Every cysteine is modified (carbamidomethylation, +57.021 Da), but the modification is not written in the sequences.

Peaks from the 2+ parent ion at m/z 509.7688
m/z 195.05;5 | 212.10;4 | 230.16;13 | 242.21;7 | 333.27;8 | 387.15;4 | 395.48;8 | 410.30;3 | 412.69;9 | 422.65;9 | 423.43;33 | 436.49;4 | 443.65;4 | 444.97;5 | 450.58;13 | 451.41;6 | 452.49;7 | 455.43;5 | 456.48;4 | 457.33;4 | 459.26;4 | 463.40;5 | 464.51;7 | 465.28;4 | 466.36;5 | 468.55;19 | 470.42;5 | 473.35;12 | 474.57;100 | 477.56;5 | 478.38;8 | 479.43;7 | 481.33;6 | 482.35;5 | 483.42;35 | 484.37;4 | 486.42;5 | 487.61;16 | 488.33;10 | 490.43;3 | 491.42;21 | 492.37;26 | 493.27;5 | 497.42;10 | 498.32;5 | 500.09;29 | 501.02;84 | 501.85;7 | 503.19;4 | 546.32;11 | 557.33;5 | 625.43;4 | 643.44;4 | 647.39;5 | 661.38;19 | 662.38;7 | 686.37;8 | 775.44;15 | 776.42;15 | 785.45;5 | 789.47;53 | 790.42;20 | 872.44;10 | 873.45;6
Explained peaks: 212.10 b2-18, 230.16 b2, 333.27 y2, 459.26 y7^2+, 473.35 b4, 501.02 p-18^2+, 546.32 y4, 643.44 y5-18, 661.38 y5, 662.38 y5 isotope, 686.37 b6, 789.47 y6, 790.42 y6 isotope, 872.44 b7, 873.45 b7 isotope
Best candidate: TQKDNVWK
Assignment confidence: secure, 98%
Modified residues: none
Formula: C45H71N13O14
Theoretical neutral mass: 1017.5243 Da
Matched intensity: 33%
Backbone bonds with an ion: 6 of 7
Precursor neutral mass: 1017.523 Da
Order not fixed by the main ion series: N5-V6

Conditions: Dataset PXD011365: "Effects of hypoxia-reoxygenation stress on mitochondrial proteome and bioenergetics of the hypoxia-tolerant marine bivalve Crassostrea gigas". Organism of origin: Magallana gigas. Conditions of this sample: material: gill mitochondria; extract: phosphoprotein-enriched mitochondrial proteins. For digestion, trypsin was used. Fragment masses are of low resolution, good to about 0.5 m/z.